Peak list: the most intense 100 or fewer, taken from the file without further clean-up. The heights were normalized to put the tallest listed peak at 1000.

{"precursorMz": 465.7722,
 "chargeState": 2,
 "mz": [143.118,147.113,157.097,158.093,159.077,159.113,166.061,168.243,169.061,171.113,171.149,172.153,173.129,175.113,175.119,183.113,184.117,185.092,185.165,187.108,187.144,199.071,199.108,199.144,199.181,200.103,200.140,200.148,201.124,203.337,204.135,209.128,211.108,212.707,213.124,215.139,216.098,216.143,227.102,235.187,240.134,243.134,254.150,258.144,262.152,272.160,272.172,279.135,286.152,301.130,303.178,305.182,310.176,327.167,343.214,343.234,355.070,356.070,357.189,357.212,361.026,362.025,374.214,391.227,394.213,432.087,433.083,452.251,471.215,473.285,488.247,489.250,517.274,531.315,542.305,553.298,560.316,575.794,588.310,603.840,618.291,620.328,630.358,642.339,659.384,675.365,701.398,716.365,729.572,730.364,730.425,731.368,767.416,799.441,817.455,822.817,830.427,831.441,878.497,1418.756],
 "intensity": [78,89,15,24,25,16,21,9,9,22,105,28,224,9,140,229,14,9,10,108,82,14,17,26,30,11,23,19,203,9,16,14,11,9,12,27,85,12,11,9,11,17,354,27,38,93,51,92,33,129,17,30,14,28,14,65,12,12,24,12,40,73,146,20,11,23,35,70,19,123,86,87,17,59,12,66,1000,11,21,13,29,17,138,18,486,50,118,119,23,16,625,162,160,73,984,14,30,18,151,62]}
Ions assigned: 175.119 y_1; 303.178 y_2; 374.214 y_3; 473.285 y_4; 560.316 y_5; 659.384 y_6; 730.425 y_7; 817.455 y_8; 201.124 b_2; 272.160 b_3; 158.093 y_1-17; 286.152 y_2-17; 357.189 y_3-17; 542.305 y_5-18; 799.441 y_8-18; 183.113 b_2-18; 254.150 b_3-18; 173.129 a_2; 143.118 int. AV-28; 159.077 int. SA; 159.113 int. VS-28; 171.113 int. AV; 187.108 int. VS; 200.103 int. AQ; 240.134 int. SAV-18; 258.144 int. SAV; 357.212 int. AVSV; 184.117 b_2-18 M+1
ID: ISAVSVAQR, secure, 99%
PTMs: none
Error: +0.4 ppm
Explained intensity: 63%

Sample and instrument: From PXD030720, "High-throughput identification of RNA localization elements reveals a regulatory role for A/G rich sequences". The analysed material came from Mus musculus. Digestion: trypsin. Spectra from Q Exactive HF. The peak lists were processed by MaxQuant, which moves fragments of known charge to their 1+ m/z.